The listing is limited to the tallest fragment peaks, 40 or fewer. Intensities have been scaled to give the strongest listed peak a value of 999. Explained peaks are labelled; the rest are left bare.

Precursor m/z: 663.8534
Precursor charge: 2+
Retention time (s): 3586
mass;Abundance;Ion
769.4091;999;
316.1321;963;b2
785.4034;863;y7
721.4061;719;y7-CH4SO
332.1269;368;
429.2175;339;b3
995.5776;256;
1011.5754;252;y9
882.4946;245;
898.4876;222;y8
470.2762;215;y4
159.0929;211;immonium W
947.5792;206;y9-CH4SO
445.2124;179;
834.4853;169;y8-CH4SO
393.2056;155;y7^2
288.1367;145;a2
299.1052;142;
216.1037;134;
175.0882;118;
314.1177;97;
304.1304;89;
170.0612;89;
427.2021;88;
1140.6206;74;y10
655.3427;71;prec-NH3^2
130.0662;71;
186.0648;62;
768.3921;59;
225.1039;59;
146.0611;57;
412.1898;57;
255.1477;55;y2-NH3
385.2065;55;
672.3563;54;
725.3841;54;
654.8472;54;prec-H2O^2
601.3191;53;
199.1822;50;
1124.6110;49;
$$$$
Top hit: WEILPAM[Oxidation]PTPR [probable] / WEILP[Oxidation]AMPTPR [unlikely]
Chemical formula: C61H95N15O16S
Calculated monoisotopic mass: 1325.6802 Da
Protein: Kelch domain-containing protein 8A (KLHDC8A, Q8IYD2)
Species: Homo sapiens
Precursor neutral mass: 1325.692 Da
Order taken from the database: P5-M7, P8-R11

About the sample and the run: This one is from Homo sapiens. The digestion used trypsin. Fragmentation was carried out by HCD.